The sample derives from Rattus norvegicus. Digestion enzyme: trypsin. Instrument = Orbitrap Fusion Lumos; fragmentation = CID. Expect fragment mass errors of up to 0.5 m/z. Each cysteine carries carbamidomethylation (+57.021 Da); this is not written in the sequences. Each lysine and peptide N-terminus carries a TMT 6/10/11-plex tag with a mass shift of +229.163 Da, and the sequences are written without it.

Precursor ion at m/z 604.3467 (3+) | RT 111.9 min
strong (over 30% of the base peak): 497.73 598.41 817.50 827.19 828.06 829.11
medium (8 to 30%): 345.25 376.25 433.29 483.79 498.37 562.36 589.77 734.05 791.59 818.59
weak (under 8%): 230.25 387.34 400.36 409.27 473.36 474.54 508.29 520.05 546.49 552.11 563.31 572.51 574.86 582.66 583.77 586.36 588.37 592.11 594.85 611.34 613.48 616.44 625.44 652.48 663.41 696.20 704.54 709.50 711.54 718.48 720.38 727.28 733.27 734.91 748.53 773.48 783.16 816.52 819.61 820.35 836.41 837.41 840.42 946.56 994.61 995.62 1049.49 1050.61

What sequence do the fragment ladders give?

The precursor has m/z 604.3467 and charge 3+, which gives a neutral mass of 1810.018 Da.

From the C-terminus, the y series, with water plus one proton (19.018) as its origin:
y1 376.25: +357.23 = K(+229.16)
y2 562.36: +186.11 = W
y3 663.41: +101.05 = T
y4 720.38: +56.97 = G
y5 817.50: +97.12 = P
y6 946.56: +129.06 = E
The whole peptide (MH+) lies 864.47 above the last y ion, matching a gap, not read here

b ladder, starting at 1.007 for a proton, read from the N-terminus:
b1 345.25: +344.24 = D with the terminal +229.16
b2 508.29: +163.04 = Y
b4 994.61: +486.32 = maybe E + K(+229.16); order not shown

Given the precursor mass, the b ion at 508.29 and the y ion at 946.56 break bonds that are 357.18 apart: K(+229.16)

The peptide comes out as DYKEPGTWK, calculated mass 1810.023 Da.

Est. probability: 99%
Fragment matches:
- 497.73: b4++
- 817.50: y5
- 598.41: precursor-H2O+++
- 734.05: y8++
- 818.59: y5 13C
- 483.79: y8-H2O+++
- 433.29: b3++
- 562.36: y2
- 345.25: b1
- 376.25: y1
- 652.48: y7++
- 994.61: b4
- 663.41: y3
- 546.49: b5++
- 574.86: b6++
- 625.44: b7++
- 718.48: b8++
- 720.38: y4
- 508.29: b2
- 409.27: y5++
- 563.31: y2 13C
- 995.62: b4 13C
- 946.56: y6